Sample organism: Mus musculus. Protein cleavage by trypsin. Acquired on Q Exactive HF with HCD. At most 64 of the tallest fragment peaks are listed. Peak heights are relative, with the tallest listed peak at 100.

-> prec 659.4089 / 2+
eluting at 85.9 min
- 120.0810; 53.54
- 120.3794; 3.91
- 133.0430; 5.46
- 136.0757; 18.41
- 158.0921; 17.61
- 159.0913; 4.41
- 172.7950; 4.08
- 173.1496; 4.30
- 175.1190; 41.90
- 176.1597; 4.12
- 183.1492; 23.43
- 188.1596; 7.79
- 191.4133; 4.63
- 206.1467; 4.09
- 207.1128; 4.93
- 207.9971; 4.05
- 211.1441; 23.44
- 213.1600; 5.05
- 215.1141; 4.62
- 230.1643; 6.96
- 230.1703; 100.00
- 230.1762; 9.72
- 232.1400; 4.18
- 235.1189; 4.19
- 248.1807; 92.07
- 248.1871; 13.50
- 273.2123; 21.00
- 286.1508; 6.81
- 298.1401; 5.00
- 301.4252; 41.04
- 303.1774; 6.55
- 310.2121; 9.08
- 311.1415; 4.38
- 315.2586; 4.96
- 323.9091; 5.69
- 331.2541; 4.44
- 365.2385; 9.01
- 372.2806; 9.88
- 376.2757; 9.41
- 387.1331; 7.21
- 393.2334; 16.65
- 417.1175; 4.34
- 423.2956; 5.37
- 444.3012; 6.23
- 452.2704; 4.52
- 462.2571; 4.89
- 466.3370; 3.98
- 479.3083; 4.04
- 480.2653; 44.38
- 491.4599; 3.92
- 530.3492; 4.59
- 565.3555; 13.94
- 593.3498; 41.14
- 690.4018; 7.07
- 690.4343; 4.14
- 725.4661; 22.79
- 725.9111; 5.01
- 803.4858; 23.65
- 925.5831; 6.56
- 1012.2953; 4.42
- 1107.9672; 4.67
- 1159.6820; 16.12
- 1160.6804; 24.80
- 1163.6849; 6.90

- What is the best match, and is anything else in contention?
  (+229.16)-YSIPIVLAGR, probability 0.99

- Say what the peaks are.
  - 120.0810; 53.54 ?
- 120.3794; 3.91 ?
- 133.0430; 5.46 ?
- 136.0757; 18.41 Y immonium
- 158.0921; 17.61 y1-NH3
- 159.0913; 4.41 ?
- 172.7950; 4.08 ?
- 173.1496; 4.30 ?
- 175.1190; 41.90 y1
- 176.1597; 4.12 ?
- 183.1492; 23.43 ?
- 188.1596; 7.79 ?
- 191.4133; 4.63 ?
- 206.1467; 4.09 ?
- 207.1128; 4.93 ?
- 207.9971; 4.05 ?
- 211.1441; 23.44 ?
- 213.1600; 5.05 ?
- 215.1141; 4.62 y2-NH3
- 230.1643; 6.96 ?
- 230.1703; 100.00 cleaved tag
- 230.1762; 9.72 ?
- 232.1400; 4.18 y2
- 235.1189; 4.19 ?
- 248.1807; 92.07 ?
- 248.1871; 13.50 ?
- 273.2123; 21.00 ?
- 286.1508; 6.81 y3-NH3
- 298.1401; 5.00 ?
- 301.4252; 41.04 ?
- 303.1774; 6.55 y3
- 310.2121; 9.08 int(PIV)
- 311.1415; 4.38 ?
- 315.2586; 4.96 ?
- 323.9091; 5.69 ?
- 331.2541; 4.44 ?
- 365.2385; 9.01 a1
- 372.2806; 9.88 ?
- 376.2757; 9.41 ?
- 387.1331; 7.21 ?
- 393.2334; 16.65 b1
- 417.1175; 4.34 ?
- 423.2956; 5.37 int(IPIV)
- 444.3012; 6.23 ?
- 452.2704; 4.52 a2
- 462.2571; 4.89 b2-H2O
- 466.3370; 3.98 ?
- 479.3083; 4.04 ?
- 480.2653; 44.38 b2
- 491.4599; 3.92 ?
- 530.3492; 4.59 ?
- 565.3555; 13.94 a3
- 593.3498; 41.14 b3
- 690.4018; 7.07 b4
- 690.4343; 4.14 ?
- 725.4661; 22.79 y7
- 725.9111; 5.01 ?
- 803.4858; 23.65 b5
- 925.5831; 6.56 y9
- 1012.2953; 4.42 ?
- 1107.9672; 4.67 ?
- 1159.6820; 16.12 ?
- 1160.6804; 24.80 ?
- 1163.6849; 6.90 ?